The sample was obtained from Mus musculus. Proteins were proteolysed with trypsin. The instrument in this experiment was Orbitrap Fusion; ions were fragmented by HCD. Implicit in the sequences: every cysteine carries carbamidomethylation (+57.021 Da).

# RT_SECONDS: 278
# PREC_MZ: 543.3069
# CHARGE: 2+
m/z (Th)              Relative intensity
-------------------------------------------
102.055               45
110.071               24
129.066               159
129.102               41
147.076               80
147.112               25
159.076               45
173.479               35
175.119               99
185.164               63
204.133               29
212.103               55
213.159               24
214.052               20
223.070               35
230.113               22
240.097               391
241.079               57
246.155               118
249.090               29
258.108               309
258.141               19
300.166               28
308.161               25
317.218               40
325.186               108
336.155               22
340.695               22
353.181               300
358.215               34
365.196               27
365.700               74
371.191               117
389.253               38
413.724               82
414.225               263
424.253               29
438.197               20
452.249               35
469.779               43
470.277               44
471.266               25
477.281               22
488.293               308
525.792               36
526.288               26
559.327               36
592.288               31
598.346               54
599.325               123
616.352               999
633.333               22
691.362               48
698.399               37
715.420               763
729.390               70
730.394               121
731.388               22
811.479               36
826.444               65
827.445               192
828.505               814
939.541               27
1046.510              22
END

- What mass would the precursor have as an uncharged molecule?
  With 1.00728 as the proton mass, (m/z − 1.00728) × 2 = 1084.599 Da.

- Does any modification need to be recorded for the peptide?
  Yes, specifically a diglycine remnant of ubiquitin on K6.

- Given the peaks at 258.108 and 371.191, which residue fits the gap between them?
  It works out to 113.083, which fits leucine or isoleucine (L/I) (residue mass 113.084).

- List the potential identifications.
  EQLVQK(gg)AR [firm, 99%]

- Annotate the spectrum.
  a1 at 102.055, y1 at 175.119, internal LV-CO at 185.164, internal LV at 213.159, a2 at 230.113, b2-H2O at 240.097, b2-NH3 at 241.079, y2 at 246.155, b2 at 258.108, y4-NH3++ at 300.166, b3-H2O at 353.181, y5++ at 358.215, b3 at 371.191, b4-H2O at 452.249, y3-NH3 at 471.266, y3 at 488.293, y4-NH3 at 599.325, y4 at 616.352, y5-NH3 at 698.399, y5 at 715.420, y6-NH3 at 811.479, y6 at 828.505, y7-NH3 at 939.541

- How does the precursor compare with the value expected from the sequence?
  Referenced to the computed m/z of 543.3067, the error is +0.3 ppm.

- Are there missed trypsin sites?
  No, none.

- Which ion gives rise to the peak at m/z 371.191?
  The peak at m/z 371.191 comes from b3, that is, the first 3 residues (EQL), charge 1+.